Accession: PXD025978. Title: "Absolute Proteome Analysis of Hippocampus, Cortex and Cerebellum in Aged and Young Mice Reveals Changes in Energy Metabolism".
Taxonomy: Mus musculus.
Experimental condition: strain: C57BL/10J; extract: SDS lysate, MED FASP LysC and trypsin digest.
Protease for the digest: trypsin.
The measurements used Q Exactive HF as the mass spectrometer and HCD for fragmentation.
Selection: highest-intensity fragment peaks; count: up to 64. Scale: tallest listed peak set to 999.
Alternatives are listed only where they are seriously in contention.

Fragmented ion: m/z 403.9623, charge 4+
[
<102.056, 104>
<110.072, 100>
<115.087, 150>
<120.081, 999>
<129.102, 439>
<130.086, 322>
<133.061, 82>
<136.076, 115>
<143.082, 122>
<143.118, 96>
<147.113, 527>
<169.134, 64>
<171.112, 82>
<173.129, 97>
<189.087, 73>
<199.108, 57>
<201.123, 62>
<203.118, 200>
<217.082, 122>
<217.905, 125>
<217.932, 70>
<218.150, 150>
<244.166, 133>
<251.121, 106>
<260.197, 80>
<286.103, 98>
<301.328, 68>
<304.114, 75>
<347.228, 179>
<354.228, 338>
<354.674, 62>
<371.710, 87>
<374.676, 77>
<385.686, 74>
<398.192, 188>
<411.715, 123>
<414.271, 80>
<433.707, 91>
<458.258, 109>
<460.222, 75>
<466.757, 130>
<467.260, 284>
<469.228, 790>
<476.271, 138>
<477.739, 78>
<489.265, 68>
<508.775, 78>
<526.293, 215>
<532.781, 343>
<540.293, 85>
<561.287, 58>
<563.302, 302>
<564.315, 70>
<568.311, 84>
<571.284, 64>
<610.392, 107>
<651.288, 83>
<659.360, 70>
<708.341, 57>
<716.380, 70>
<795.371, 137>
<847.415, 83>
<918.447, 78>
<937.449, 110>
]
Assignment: AASHRALDDISESIK
Reliability: very strong
Bonds covered: 8 of 14 | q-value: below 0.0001 | Source protein: Oligoribonuclease, mitochondrial (Rexo2, Q9D8S4) | Location: 191-205 | Residues whose order the peaks leave open: S3-D8
Interpreted peaks:
y1	147.113
y2	260.197
y3	347.228
y4	476.271
y5	563.302
b2	143.082
b8++	411.715
b9	937.449
b9++	469.228
y1-H2O	129.102
y1-NH3	130.086
y4-H2O	458.258
y6-NH3	659.360
b9-H2O++	460.222
a2	115.087
internal SES-H2O	286.103
internal SES	304.114
imm. E	102.056
imm. H	110.072